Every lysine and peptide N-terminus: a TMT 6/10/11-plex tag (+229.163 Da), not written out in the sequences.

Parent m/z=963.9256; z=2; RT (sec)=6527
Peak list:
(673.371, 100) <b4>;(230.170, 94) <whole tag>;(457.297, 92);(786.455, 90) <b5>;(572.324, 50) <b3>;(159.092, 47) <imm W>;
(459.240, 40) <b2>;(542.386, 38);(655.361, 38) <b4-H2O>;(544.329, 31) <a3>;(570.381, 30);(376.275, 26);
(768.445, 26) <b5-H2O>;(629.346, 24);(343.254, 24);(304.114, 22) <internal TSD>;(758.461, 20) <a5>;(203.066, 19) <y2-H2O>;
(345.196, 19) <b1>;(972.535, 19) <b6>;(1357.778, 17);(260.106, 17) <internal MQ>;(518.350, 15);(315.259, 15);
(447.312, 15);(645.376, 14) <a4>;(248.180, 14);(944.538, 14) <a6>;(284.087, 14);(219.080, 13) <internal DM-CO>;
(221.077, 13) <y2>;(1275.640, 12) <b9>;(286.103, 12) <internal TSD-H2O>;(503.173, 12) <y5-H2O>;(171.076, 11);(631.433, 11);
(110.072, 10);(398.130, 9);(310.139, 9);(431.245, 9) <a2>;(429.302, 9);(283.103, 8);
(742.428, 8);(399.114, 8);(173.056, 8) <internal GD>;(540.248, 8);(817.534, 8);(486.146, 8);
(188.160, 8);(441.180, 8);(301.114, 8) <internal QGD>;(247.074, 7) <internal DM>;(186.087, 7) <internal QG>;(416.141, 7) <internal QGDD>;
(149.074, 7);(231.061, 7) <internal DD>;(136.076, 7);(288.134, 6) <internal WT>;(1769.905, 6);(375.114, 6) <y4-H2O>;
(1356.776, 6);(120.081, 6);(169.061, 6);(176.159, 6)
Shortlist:
  DNLTLWTSDMQGDDS, 0.99
Modifications: only the fixed ones | Calculated monoisotopic mass: 1925.8516 Da | Precursor mass error: -7.7 ppm | Matched intensity: 62% | Cleavages seen: 8 of 14 | Source protein: 14-3-3 protein epsilon (YWHAE, A0A5F5PYF1) | Taxon: Equus caballus | Precursor neutral mass: 1925.837 Da | Order not fixed by the main ion series: T7-D9, M10-D13, D14-S15
Looks chimeric with: INIPPDMVSVLAAK [z=2] - 376.275 -> y1, 447.312 -> y2, 457.297 -> b2, 518.350 -> y3, 570.381 -> b3, 631.433 -> y4, 817.534 -> y6, 1356.776 -> y11

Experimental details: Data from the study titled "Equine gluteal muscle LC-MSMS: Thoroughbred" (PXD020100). Sample organism: Equus caballus. Recorded for this sample: strain: Thoroughbred; material: gluteus medius muscle; mixed groups: 5 RER-susceptible and 5 control horses in one TMT11 multiplex. For digestion, trypsin was used. The peptides were measured on Q Exactive HF.